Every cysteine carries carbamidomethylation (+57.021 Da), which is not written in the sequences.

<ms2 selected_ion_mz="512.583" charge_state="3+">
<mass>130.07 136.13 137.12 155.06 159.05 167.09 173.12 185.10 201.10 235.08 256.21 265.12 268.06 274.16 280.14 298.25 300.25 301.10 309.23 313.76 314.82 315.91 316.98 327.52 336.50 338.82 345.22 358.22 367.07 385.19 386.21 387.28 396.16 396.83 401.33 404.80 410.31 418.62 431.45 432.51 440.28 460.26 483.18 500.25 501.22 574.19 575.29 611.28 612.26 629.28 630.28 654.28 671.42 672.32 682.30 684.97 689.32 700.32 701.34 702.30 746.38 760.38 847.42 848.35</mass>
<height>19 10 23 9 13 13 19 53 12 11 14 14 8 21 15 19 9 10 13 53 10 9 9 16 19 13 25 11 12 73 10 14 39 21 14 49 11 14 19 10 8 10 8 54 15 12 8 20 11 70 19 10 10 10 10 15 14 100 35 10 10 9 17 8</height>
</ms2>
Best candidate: HK[Label:13C(6)15N(2)]WNDFAEDSLR[Label:13C(6)15N(4)]
Match probability: 99%
Alternatives: n/a
Mods: a heavy SILAC label on K2 and a heavy SILAC label on R12
Theoretical neutral mass: 1534.7284 Da
Backbone bonds with an ion: 10 of 11
Source protein: Dynamin-like GTPase OPA1, mitochondrial (OPA1, O60313)
Protein positions: 712-723
Protein's organism: Homo sapiens
Observed mass: 1534.727 Da
Order not shown by the fragments: H1-K2
Peak labels: imm. W (159.05) | y(1)-H2O (167.09) | y(1) (185.10) | b(2) (274.16) | y(2)-H2O (280.14) | y(2) (298.25) | b(5)^2 (345.22) | y(3) (385.19) | y(3) 13C (386.21) | b(6)^2 (418.62) | b(3) (460.26) | y(4)-NH3 (483.18) | y(4) (500.25) | y(4) 13C (501.22) | b(4) (574.19) | y(5) (629.28) | y(5) 13C (630.28) | b(5)-NH3 (672.32) | b(5) (689.32) | y(6) (700.32) | y(6) 13C (701.34) | y(7) (847.42) | y(7) 13C (848.35)

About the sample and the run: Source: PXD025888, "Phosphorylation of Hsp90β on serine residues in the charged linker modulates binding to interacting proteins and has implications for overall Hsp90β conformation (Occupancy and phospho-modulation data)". Sampled organism(s): Homo sapiens. Acquired on Orbitrap Fusion. Fragments were measured at unit resolution, so match them within 0.5 m/z.